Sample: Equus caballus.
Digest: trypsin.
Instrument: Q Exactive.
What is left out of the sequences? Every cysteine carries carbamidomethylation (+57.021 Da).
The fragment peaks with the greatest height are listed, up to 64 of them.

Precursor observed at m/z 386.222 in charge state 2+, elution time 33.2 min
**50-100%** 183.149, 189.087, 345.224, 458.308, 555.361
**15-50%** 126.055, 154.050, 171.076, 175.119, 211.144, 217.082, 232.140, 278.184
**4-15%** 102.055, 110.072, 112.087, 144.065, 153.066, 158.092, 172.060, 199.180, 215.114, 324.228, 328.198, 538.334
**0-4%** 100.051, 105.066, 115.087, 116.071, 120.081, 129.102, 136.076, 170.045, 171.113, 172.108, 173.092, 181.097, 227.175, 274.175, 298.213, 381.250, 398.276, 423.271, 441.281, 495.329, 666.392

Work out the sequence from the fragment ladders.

The precursor m/z of 386.222 at charge 2+ translates to a neutral mass of 770.429 Da.

y-ion series, C-terminus onward, starting at 19.018 (water plus a proton):
y1 175.119: +156.101 = R
y2 232.140: +57.021 = G
y3 345.224: +113.084 = L/I
y4 458.308: +113.084 = L/I
y5 555.361: +97.053 = P
Step from the last y ion to MH+: 216.08 = possibly D + T, or E + S (order not shown)

That gives <216.08>PLLGR; these steps do not settle the rest. L stands for leucine or isoleucine, which have the same mass.

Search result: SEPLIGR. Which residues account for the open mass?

- SE: calculated 216.075, observed 216.08
Calculated mass 770.429 Da; observed 770.429 Da.

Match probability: 0.99
Peak annotations: y1 = 175.119, y2 = 232.140, y3 = 345.224, y4 = 458.308, y5 = 555.361, y5^2+ = 278.184, b2 = 217.082, y1-NH3 = 158.092, y2-NH3 = 215.114, y3-NH3 = 328.198, y4-NH3 = 441.281, y5-NH3 = 538.334, y6-H2O = 666.392, a2 = 189.087, internal IG = 171.113, internal PL-CO = 183.149, internal LI-CO = 199.180, internal PL = 211.144, internal LI = 227.175, internal PLI = 324.228, internal PLIG = 381.250, immonium E = 102.055, immonium R-NH3 = 112.087